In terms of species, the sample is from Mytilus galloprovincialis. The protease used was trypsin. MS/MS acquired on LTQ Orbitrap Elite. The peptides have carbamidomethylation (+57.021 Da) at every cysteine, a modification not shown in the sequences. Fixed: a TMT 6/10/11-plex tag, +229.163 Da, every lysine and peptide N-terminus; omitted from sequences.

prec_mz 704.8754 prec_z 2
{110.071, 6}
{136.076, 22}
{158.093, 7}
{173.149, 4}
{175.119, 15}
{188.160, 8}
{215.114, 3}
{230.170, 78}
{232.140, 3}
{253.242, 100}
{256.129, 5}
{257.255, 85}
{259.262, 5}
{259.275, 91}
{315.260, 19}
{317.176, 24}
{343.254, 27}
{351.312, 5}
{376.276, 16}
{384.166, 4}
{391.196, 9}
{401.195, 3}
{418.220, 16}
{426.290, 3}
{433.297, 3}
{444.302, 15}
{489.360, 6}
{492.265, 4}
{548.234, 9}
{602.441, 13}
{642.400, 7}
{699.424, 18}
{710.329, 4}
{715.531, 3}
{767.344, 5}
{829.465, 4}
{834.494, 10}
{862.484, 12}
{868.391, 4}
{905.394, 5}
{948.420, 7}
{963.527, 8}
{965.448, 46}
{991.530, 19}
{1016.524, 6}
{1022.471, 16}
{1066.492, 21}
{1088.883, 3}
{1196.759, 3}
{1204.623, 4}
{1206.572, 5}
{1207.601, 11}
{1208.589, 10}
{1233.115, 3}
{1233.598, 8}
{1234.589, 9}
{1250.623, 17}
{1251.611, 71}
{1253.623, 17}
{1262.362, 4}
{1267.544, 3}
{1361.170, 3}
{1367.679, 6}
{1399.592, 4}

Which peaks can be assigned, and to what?
y1+ +R = 175.119; y2+ +G = 232.140; y3+ +W = 418.220; y5+ +YE = 710.329; y6+ +G = 767.344; y7+ +T = 868.391; y8+ +P = 965.448; y9+ +T = 1066.492; b1+ +L = 343.254; b2+ +T = 444.302; b4+ +PT = 642.400; b5+ +G = 699.424; b6+ +Y = 862.484; b7+ +E = 991.530; y1-NH3+ = 158.093; y2-NH3+ = 215.114; y3-NH3+ = 401.195; y8-NH3+ = 948.420; b2-H2O+ = 426.290; a1+ = 315.260; a6+ = 834.494; int(PTG) = 256.129; int(PTGYE) = 548.234; imm Y = 136.076; tag ion = 230.170

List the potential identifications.
* LTPTGYEWGR - 99%

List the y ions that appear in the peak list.
y1, y2, y3, y5, y6, y7, y8 and y9.

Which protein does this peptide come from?
Pre-mRNA-processing-splicing factor 8 (MGAL_10B064751, A0A8B6ECQ3), residues 2224 to 2233.

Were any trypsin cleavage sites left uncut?
Missed cleavages: none.

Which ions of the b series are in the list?
b1, b2, b4, b5, b6 and b7.